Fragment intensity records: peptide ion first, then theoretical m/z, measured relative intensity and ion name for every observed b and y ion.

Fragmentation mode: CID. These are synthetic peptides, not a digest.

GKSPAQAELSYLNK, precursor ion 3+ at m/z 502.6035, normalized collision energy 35
BEGIN PEAKS
147.113 = 1% = y1
186.124 = 16% = b2
221.126 = 1% = b5^2+
261.156 = 14% = y2
269.155 = 1% = y4^2+
273.156 = 4% = b3
285.156 = 18% = b6^2+
312.671 = 9% = y5^2+
320.674 = 18% = b7^2+
369.213 = 23% = y6^2+
370.208 = 3% = b4
374.240 = 25% = y3
385.196 = 61% = b8^2+
433.735 = 10% = y7^2+
441.246 = 5% = b5
441.738 = 90% = b9^2+
469.253 = 14% = y8^2+
485.254 = 41% = b10^2+
533.282 = 5% = y9^2+
537.303 = 39% = y4
566.785 = 22% = b11^2+
568.801 = 1% = y10^2+
569.304 = 16% = b6
617.327 = 5% = y11^2+
623.327 = 15% = b12^2+
624.335 = 100% = y5
640.341 = 11% = b7
660.843 = 13% = y12^2+
680.349 = 27% = b13^2+
724.891 = 1% = y13^2+
737.419 = 55% = y6
769.384 = 15% = b8
866.462 = 14% = y7
882.468 = 5% = b9
937.499 = 12% = y8
969.500 = 1% = b10
1132.563 = 1% = b11
1233.647 = 1% = y11
END PEAKS

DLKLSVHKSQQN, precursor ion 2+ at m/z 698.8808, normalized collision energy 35
BEGIN PEAKS
229.118 = 1% = b2
261.119 = 4% = y2
357.213 = 5% = b3
371.186 = 3% = y6^2+
389.178 = 2% = y3
397.232 = 1% = b7^2+
461.279 = 1% = b8^2+
470.297 = 26% = b4
476.210 = 5% = y4
504.795 = 1% = b9^2+
520.778 = 5% = y9^2+
557.329 = 8% = b5
568.825 = 7% = b10^2+
584.825 = 35% = y10^2+
604.305 = 28% = y5
632.854 = 54% = b11^2+
641.367 = 100% = y11^2+
656.398 = 18% = b6
741.364 = 48% = y6
793.457 = 25% = b7
840.432 = 18% = y7
921.552 = 28% = b8
927.464 = 50% = y8
1008.584 = 4% = b9
1040.548 = 31% = y9
1136.642 = 11% = b10
1168.643 = 1% = y10
1264.701 = 1% = b11
END PEAKS

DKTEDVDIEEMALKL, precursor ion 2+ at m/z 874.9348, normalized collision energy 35
BEGIN PEAKS
244.129 = 1% = b2
260.197 = 7% = y2
345.177 = 5% = b3
373.281 = 7% = y3
402.175 = 1% = b7^2+
417.225 = 2% = y7^2+
444.318 = 15% = y4
458.717 = 3% = b8^2+
474.219 = 8% = b4
523.238 = 2% = b9^2+
531.281 = 1% = y9^2+
575.359 = 12% = y5
589.246 = 21% = b5
638.329 = 100% = y11^2+
653.279 = 5% = b11^2+
688.315 = 29% = b6
704.401 = 19% = y6
745.340 = 8% = b13^2+
753.374 = 11% = y13^2+
803.342 = 32% = b7
809.387 = 66% = b14^2+
817.421 = 67% = y14^2+
833.444 = 31% = y7
END PEAKS

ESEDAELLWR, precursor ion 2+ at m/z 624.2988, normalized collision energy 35
BEGIN PEAKS
175.119 = 1% = y1
217.082 = 1% = b2
346.124 = 2% = b3
358.708 = 1% = y5^2+
361.198 = 100% = y2
394.227 = 1% = y6^2+
451.740 = 1% = y7^2+
461.151 = 3% = b4
474.282 = 56% = y3
516.261 = 3% = y8^2+
532.189 = 4% = b5
559.777 = 4% = y9^2+
587.366 = 48% = y4
661.231 = 5% = b6
716.409 = 38% = y5
774.315 = 8% = b7
787.446 = 13% = y6
887.399 = 17% = b8
902.473 = 12% = y7
1031.516 = 5% = y8
1073.479 = 6% = b9
1118.548 = 1% = y9
END PEAKS